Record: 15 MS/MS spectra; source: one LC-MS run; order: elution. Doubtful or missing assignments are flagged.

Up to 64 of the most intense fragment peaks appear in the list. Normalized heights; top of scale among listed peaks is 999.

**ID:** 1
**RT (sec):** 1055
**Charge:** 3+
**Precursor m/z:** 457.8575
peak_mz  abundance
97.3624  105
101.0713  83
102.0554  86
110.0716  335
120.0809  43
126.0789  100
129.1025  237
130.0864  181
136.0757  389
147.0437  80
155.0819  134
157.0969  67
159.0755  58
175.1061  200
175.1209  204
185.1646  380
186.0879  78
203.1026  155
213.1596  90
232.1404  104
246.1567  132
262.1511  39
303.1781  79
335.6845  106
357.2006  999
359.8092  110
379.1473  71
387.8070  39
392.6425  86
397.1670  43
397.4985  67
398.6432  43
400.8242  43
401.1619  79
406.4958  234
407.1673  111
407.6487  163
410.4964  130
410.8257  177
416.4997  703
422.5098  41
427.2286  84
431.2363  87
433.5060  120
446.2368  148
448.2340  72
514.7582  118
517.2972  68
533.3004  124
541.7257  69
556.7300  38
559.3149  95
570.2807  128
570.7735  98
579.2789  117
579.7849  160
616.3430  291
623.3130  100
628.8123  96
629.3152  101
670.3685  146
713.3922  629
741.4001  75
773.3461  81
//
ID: no confident match
Precursor neutral mass: 1370.551 Da

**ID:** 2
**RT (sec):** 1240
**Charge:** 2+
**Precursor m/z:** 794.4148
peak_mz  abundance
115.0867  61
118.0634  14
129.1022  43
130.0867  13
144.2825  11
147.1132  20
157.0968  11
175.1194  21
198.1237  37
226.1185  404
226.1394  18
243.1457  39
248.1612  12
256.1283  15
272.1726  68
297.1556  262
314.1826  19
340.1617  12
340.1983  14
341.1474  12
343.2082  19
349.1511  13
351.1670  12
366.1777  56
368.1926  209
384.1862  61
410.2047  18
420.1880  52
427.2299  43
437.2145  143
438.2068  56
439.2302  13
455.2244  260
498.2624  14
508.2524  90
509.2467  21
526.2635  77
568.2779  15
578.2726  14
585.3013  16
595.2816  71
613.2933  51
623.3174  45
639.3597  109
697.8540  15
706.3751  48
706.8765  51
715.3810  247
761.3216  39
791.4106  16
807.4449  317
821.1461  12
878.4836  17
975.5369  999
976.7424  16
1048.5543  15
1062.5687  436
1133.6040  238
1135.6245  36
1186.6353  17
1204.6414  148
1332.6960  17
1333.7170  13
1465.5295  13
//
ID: unassigned
Precursor neutral mass: 1586.815 Da

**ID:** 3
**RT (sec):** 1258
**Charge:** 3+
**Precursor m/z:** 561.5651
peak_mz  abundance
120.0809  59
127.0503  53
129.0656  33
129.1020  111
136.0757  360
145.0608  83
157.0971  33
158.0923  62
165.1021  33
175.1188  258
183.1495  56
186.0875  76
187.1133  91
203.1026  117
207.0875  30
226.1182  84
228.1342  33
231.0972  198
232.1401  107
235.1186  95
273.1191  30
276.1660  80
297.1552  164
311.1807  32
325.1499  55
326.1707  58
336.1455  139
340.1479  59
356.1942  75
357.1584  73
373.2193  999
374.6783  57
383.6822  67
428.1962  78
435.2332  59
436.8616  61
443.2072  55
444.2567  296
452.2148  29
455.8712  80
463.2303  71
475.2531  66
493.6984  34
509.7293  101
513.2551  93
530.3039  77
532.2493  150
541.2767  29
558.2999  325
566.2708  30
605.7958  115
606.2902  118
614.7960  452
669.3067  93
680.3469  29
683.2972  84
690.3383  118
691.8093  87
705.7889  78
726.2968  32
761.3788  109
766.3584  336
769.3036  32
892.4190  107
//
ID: unidentified
Precursor neutral mass: 1681.673 Da

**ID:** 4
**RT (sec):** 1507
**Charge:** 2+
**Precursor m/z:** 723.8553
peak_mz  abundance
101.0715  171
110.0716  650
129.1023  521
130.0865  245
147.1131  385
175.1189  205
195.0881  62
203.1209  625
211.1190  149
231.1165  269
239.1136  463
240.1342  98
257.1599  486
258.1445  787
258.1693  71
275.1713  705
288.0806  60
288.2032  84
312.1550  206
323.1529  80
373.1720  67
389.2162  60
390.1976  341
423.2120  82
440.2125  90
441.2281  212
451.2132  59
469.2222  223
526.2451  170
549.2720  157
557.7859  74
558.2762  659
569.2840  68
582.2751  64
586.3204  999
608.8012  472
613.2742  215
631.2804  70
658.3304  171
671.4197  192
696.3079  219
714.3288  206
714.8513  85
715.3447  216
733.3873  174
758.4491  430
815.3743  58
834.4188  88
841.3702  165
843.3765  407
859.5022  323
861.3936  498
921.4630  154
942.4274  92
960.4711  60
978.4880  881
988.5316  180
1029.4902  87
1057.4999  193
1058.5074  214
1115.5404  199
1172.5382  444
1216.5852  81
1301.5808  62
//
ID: no peptide assigned
Precursor neutral mass: 1445.696 Da

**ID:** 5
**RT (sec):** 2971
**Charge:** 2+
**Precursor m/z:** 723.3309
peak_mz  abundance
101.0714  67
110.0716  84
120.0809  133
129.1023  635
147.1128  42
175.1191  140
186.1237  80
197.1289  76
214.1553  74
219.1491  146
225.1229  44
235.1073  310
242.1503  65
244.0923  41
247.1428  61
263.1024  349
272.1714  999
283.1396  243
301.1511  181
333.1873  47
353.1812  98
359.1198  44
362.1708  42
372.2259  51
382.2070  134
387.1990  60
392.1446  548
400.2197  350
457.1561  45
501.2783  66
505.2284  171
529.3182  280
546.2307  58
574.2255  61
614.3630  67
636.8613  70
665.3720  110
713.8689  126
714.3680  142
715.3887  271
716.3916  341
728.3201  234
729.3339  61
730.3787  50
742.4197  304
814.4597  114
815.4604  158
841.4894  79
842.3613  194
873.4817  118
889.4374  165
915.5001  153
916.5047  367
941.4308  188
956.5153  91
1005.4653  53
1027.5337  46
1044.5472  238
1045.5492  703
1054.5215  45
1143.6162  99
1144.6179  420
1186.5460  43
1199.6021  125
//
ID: unassigned
Precursor neutral mass: 1444.647 Da
Part of the spectrum fits: VFDQDVGALTGPAR, 2+, precursor 723.37. Ions: 175.1191 is y1, 247.1428 is b2, 362.1708 is b3, 501.2783 is y5, 614.3630 is y6, 742.4197 is y8, 841.4894 is y9, 956.5153 is y10, 1199.6021 is y12

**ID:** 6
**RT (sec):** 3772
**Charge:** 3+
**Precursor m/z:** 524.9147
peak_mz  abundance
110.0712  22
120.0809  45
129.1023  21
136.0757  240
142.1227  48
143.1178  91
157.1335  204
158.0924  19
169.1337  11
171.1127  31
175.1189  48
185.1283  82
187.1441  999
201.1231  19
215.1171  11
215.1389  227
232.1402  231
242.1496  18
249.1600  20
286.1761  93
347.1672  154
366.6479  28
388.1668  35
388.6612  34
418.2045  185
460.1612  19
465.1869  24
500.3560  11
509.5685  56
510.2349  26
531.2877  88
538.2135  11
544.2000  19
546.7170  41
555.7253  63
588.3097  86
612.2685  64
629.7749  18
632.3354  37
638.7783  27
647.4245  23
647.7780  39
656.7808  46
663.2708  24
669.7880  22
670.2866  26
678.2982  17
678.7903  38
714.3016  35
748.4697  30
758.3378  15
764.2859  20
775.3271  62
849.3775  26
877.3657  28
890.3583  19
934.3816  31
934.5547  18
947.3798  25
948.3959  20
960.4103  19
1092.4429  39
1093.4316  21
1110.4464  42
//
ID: unassigned
Precursor neutral mass: 1571.722 Da

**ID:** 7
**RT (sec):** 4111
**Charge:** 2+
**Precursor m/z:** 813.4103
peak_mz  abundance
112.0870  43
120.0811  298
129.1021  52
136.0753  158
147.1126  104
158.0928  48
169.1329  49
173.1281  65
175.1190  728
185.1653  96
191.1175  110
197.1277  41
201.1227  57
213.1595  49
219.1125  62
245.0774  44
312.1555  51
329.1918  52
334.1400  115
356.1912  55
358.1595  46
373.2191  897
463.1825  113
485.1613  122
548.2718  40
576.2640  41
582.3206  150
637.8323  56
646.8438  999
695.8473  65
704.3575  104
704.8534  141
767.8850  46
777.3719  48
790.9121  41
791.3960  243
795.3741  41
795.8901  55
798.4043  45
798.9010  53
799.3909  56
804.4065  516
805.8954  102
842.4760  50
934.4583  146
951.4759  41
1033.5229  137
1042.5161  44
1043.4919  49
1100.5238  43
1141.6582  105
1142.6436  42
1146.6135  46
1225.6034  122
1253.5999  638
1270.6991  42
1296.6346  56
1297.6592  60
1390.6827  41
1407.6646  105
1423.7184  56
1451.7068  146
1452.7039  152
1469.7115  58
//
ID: none found
Precursor neutral mass: 1624.806 Da

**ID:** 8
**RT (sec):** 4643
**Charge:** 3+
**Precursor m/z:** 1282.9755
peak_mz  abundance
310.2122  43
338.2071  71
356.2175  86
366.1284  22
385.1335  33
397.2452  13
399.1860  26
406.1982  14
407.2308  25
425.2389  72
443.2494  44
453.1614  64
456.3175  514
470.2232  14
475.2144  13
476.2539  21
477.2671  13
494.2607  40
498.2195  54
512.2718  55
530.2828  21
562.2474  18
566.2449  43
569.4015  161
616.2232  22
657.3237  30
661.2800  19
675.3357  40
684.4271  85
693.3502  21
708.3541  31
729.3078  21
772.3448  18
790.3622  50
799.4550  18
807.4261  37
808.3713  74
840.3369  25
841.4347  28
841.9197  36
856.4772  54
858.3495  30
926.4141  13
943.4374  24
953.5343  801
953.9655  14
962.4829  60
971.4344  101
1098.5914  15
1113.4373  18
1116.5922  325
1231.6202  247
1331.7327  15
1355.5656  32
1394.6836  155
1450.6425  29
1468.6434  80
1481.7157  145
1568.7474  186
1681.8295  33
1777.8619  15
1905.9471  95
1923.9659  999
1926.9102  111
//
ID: no reliable match
Precursor neutral mass: 3845.905 Da

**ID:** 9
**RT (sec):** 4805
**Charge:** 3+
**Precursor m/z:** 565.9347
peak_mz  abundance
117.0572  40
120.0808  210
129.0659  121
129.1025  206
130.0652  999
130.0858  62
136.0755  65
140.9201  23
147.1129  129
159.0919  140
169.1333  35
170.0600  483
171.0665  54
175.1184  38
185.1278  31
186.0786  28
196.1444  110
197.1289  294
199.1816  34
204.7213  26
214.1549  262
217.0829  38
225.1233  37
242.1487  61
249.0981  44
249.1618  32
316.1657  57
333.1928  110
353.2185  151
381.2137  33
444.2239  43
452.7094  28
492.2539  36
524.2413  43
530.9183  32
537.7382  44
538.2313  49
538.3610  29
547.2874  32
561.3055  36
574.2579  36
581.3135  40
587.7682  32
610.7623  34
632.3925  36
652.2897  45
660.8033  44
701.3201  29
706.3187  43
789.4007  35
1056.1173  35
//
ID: not identified
Precursor neutral mass: 1694.782 Da

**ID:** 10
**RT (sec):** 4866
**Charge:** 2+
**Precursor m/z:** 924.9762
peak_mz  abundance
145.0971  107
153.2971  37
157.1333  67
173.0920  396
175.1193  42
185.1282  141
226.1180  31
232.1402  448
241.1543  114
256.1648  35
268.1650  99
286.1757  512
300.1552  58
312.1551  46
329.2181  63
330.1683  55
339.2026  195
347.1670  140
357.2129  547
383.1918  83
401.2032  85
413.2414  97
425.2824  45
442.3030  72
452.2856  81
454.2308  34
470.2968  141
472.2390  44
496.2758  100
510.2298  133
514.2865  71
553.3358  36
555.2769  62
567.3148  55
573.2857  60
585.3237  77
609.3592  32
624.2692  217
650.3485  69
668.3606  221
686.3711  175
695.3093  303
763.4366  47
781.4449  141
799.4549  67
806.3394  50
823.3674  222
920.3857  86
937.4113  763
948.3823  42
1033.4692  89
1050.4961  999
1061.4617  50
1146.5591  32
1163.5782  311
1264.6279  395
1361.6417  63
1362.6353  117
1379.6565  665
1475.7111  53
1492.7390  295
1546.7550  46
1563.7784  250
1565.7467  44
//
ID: TAIALDTILNQANYNGR picked at isotope +1, 90%
Theoretical neutral mass: 1846.9537 Da | Cleavages seen: 9 of 16 | Precursor neutral mass: 1847.938 Da (M+1 peak)
Fragment ions: 145.0971 is a2, 173.0920 is b2, 175.1193 is y1, 232.1402 is y2, 256.1648 is int. AIA, 268.1650 is b3-H2O, 286.1757 is b3, 300.1552 is int. ALD, 312.1551 is int. LDT-H2O, 329.2181 is a4, 330.1683 is int. LDT, 339.2026 is b4-H2O, 357.2129 is b4, 401.2032 is int. ALDT, 413.2414 is int. IALD, 442.3030 is a5, 452.2856 is b5-H2O, 470.2968 is b5, 567.3148 is b6-H2O, 573.2857 is y10-NH3++, 585.3237 is b6, 668.3606 is b7-H2O, 686.3711 is b7, 781.4449 is b8-H2O, 799.4549 is b8, 1361.6417 is y12-NH3, 1362.6353 is y12-NH3 iso1

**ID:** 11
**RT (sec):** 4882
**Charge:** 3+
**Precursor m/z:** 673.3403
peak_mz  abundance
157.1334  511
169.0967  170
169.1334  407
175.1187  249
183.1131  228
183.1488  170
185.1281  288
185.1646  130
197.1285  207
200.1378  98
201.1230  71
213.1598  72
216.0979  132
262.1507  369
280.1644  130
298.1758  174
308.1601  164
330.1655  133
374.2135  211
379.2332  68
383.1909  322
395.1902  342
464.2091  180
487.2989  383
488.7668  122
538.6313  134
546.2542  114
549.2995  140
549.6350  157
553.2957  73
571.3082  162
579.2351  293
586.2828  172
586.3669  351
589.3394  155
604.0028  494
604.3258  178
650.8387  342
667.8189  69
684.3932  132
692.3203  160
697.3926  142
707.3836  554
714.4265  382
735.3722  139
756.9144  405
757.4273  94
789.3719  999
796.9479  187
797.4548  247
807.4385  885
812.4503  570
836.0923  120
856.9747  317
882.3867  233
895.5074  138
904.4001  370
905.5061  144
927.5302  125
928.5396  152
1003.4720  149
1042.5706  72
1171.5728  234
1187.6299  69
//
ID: no reliable match
Precursor neutral mass: 2016.999 Da

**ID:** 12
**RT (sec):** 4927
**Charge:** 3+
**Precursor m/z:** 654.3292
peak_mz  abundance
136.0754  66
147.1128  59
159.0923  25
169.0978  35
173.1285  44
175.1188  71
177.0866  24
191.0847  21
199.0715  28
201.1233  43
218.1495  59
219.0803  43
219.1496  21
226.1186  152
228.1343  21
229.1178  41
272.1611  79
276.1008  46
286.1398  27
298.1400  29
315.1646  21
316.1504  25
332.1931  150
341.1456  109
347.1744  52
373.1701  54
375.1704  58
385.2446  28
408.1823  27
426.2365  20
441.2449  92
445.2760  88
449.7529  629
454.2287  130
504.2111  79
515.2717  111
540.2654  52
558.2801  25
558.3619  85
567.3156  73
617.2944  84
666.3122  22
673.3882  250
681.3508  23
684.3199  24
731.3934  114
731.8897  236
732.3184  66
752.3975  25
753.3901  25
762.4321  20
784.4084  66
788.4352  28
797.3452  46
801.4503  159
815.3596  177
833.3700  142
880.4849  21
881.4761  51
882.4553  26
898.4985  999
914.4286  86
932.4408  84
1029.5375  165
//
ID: unidentified
Precursor neutral mass: 1959.966 Da

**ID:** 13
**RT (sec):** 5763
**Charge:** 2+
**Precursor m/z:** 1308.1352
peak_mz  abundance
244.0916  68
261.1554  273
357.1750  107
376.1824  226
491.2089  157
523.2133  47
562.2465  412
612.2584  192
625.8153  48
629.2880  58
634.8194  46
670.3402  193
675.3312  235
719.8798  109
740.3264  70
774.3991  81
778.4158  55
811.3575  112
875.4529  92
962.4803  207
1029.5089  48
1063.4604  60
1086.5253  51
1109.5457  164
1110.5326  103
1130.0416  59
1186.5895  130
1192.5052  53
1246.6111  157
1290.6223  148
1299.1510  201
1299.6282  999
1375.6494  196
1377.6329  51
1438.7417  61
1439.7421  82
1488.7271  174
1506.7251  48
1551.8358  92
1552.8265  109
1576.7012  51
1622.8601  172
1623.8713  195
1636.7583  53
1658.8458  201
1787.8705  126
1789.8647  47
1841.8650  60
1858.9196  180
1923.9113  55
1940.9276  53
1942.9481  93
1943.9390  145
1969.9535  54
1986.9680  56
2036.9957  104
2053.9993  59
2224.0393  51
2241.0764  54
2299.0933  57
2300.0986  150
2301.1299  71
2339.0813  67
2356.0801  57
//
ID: no confident match
Precursor neutral mass: 2614.256 Da

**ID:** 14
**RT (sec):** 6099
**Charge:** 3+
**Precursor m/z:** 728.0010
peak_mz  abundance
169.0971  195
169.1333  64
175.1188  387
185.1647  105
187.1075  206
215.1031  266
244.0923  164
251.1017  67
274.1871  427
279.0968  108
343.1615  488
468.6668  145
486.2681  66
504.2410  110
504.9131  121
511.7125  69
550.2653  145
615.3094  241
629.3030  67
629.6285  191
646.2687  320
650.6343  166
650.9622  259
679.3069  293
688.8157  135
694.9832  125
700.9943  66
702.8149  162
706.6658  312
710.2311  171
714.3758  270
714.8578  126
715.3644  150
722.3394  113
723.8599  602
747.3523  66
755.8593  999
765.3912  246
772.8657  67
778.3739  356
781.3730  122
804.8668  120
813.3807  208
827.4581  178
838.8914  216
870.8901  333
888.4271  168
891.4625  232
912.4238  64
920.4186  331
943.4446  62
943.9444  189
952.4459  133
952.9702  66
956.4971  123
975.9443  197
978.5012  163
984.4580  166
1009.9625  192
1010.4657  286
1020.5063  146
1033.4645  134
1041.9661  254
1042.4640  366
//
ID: no confident match
Precursor neutral mass: 2180.981 Da

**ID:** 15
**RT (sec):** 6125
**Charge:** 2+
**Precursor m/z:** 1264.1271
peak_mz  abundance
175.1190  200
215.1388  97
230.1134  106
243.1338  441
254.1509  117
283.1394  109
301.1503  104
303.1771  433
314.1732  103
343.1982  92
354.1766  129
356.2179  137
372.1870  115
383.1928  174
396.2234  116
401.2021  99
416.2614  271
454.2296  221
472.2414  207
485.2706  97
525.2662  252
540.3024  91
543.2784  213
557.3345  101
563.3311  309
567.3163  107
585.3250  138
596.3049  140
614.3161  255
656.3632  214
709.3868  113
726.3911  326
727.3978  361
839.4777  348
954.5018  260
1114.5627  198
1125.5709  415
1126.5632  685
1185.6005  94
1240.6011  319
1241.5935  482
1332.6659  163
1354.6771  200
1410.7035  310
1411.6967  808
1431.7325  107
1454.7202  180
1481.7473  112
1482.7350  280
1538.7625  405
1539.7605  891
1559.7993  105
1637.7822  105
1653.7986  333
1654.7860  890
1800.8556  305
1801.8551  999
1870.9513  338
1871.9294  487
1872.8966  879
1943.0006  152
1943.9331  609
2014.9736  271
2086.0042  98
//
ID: unassigned
Precursor neutral mass: 2526.240 Da

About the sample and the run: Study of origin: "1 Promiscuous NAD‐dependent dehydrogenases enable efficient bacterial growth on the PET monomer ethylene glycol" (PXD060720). The sample was prepared from Paracoccus denitrificans SD1. Recorded for this sample: material: cells. The proteins were cleaved with trypsin. Instrument: Orbitrap Exploris 480 (fragmentation by HCD).